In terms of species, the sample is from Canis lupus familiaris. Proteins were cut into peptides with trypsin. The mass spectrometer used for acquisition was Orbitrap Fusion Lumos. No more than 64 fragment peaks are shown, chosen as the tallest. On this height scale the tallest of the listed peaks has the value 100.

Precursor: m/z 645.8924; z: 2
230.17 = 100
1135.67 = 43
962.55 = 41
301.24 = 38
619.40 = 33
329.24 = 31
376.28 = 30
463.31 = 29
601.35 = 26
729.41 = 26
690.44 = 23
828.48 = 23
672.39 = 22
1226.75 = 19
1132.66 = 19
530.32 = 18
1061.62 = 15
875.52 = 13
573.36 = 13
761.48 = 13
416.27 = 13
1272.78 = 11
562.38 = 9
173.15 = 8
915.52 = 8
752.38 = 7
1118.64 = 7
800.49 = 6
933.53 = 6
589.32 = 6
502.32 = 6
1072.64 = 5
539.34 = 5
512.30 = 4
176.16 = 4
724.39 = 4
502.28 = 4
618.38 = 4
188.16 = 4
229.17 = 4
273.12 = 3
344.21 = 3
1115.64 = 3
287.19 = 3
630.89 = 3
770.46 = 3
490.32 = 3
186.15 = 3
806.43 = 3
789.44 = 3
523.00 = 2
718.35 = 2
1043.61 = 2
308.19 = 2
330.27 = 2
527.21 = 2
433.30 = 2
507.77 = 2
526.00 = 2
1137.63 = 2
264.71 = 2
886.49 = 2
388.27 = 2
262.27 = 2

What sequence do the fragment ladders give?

Precursor m/z = 645.8924, charge = 2+, neutral mass = 1289.770 Da.

In the y series, reading runs from the C-terminus and begins at water plus a proton (19.018):
y1 376.28: +357.26 = K(+229.16)
y2 463.31: +87.03 = S
y3 562.38: +99.07 = V
y4 619.40: +57.02 = G
y5 690.44: +71.04 = A
y6 761.48: +71.04 = A
y7 875.52: +114.04 = N
y8 962.55: +87.03 = S
Gap between the last y ion and the whole peptide (MH+): 328.23 = V with the terminal +229.16

The b ladder begins at 1.007 (a proton) and is read from the N-terminus:
b1 329.24: +328.23 = V with the terminal +229.16
b2 416.27: +87.03 = S
b3 530.32: +114.05 = N
b4 601.35: +71.03 = A
b5 672.39: +71.04 = A
b6 729.41: +57.02 = G
b7 828.48: +99.07 = V
b8 915.52: +87.04 = S
The gap from the last b ion to the whole peptide (MH+, less water) is 357.25, which corresponds to K(+229.16)

The matched sequence, [TMT6plex]-VSNAAGVSK[TMT6plex], has a theoretical mass of 1289.771 Da.

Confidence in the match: confident
Marked peaks:
376.28: y1
463.31: y2
562.38: y3
619.40: y4
690.44: y5
761.48: y6
875.52: y7
962.55: y8
329.24: b1
416.27: b2
530.32: b3
601.35: b4
672.39: b5
729.41: b6
828.48: b7
915.52: b8
512.30: b3-H2O
301.24: a1
388.27: a2
502.32: a3
573.36: a4
800.49: a7
273.12: SNA internal
230.17: whole tag